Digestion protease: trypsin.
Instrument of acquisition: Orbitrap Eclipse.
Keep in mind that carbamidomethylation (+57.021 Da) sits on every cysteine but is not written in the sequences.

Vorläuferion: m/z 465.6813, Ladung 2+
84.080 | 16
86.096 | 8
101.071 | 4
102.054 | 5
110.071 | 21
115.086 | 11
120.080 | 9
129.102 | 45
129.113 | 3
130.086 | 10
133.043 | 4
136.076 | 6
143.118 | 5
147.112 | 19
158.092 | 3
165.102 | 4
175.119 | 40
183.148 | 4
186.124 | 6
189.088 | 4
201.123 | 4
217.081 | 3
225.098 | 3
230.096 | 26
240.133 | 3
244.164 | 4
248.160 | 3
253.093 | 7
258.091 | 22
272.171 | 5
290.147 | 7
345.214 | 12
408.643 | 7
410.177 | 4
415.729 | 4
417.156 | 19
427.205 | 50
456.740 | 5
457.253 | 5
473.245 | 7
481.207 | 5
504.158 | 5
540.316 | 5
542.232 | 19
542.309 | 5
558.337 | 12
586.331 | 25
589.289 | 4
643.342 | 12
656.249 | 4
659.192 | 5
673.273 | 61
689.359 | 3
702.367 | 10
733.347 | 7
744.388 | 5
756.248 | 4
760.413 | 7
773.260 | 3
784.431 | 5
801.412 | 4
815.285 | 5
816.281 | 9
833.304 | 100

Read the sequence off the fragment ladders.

Neutral mass 929.348 Da (precursor m/z 465.6813, 2+).

We read the y series from the C-terminus, starting from water plus a proton (19.018):
y1 175.119: +156.101 = R
y2 290.147: +115.028 = D
y3 427.205: +137.058 = H
y4 542.232: +115.027 = D
y5 673.273: +131.041 = M
y6 833.304: +160.031 = C(+57.02)
Last y -> MH+ (whole peptide): 97.05 = P

The b ladder begins at 1.007 (a proton) and is read from the N-terminus:
b2 258.091: +257.084 = a gap that could be C(+57.02) + P, or E + Q
b4 504.158: +246.067 = a gap that could be D + M
b6 756.248: +252.090 = a gap that could be D + H
Spacing between the final b ion and MH+ minus water: 156.10 = R

So the match is PCMDHDR, and its mass works out to 929.348 Da.

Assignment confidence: confident, 99%
Labelled peaks: 833.304 = y6+; 673.273 = y5+; 427.205 = y3+; 175.119 = y1+; 230.096 = a2+; 258.091 = b2+; 110.071 = imm. H; 417.156 = y6++; 542.232 = y4+; 816.281 = y6-NH3+; 253.093 = int. DH; 408.643 = y6-NH3++; 290.147 = y2+; 504.158 = b4+; 133.043 = imm. C(cam); 656.249 = y5-NH3+; 756.248 = b6+; 410.177 = y3-NH3+; 129.113 = imm. R; 158.092 = y1-NH3+; 225.098 = int. DH-CO